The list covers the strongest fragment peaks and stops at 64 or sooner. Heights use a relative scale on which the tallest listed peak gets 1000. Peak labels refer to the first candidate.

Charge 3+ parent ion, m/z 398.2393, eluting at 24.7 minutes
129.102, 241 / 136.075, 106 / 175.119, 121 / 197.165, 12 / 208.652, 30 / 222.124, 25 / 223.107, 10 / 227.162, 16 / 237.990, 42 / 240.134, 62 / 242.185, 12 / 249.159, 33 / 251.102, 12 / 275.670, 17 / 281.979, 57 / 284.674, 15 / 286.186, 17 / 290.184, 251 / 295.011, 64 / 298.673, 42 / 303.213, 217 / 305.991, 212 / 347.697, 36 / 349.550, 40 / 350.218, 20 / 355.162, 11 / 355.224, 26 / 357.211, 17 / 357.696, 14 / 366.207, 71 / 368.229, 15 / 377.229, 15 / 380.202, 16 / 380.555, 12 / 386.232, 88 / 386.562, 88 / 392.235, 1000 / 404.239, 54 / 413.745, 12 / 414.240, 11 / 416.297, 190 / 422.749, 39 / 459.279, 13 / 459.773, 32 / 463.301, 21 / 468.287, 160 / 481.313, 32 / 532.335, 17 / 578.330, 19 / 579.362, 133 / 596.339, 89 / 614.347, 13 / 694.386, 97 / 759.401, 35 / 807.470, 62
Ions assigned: y1+ +R = 175.12; y2+ +K = 303.21; y3+ +L = 416.30; y3++ = 208.65; y4+ +Y = 579.36; y4++ = 290.18; y5+ +D = 694.39; y5++ = 347.70; y6+ +L = 807.47; y6++ = 404.24; y7++ +K = 468.29; y8++ +K = 532.34; y8+++ = 355.22; b5+ = 614.35; y2-NH3+ = 286.19; y7-H2O++ = 459.28; y7-NH3++ = 459.77; b2-H2O+ = 240.13; b3-H2O+ = 368.23; b4-H2O+ = 481.31; b5-H2O+ = 596.34; b5-H2O++ = 298.67; b6-H2O+ = 759.40; b6-H2O++ = 380.20; parent-H2O+++ = 392.24; int(KL) = 242.19; int(KLD) = 357.21; immonium Y = 136.08
Assignment: EKKLDYLKR
Chance of being right: 99%
Also possible: none close
PTMs: none | Formula: C54H93N15O15 | Calculated monoisotopic mass: 1191.6976 Da | Mass error: -1.2 ppm | Intensity explained: 70% | Bond coverage: 8 of 8 | Source protein: Uridine phosphorylase 2 (UPP2, O95045) | Residues: 236-244 | Protein's organism: Homo sapiens | Neutral mass: 1191.696 Da | Order not fixed by the main ion series: none

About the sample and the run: Taxonomy: Homo sapiens. Enzyme: trypsin. Peptide fragmentation: HCD.